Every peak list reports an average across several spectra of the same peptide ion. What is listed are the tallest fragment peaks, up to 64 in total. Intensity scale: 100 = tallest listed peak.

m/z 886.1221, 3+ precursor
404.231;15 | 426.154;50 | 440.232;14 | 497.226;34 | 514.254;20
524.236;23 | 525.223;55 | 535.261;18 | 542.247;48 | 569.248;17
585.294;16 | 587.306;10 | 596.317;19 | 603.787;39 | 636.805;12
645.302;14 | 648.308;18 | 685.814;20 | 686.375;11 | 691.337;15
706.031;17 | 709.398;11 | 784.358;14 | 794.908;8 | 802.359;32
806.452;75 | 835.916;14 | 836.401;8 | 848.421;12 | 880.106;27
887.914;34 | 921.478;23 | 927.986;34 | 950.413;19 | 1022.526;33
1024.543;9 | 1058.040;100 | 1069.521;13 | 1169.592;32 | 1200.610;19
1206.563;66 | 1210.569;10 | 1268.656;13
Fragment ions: 426.154 -> b4-NH3 | 440.232 -> y3 | 514.254 -> a5 | 524.236 -> b5-H2O | 525.223 -> b5-NH3 | 542.247 -> b5 | 585.294 -> y10^2+ | 587.306 -> PVAYGV internal | 596.317 -> y5 | 691.337 -> PYPVAY internal | 709.398 -> y6 | 784.358 -> b7-H2O | 802.359 -> b7 | 806.452 -> y7 | 880.106 -> parent-H2O^3+ | 921.478 -> y8 | 927.986 -> y17^2+ | 1022.526 -> y9 | 1058.040 -> y19^2+ | 1069.521 -> b10 | 1169.592 -> y10 | 1200.610 -> y22^2+ | 1268.656 -> y11
Proposed peptides:
  QQEGVPYPVAYGVVFTDPLGVQHR (prob. 99%)
Bonds covered: 12 of 23 | Order taken from the database: E3-V5, P6-Y7, P8-A10, Y11-V13, G20-V21, Q22-R24

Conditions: Sampled organism(s): Zea mays. Fragmentation was carried out by CID.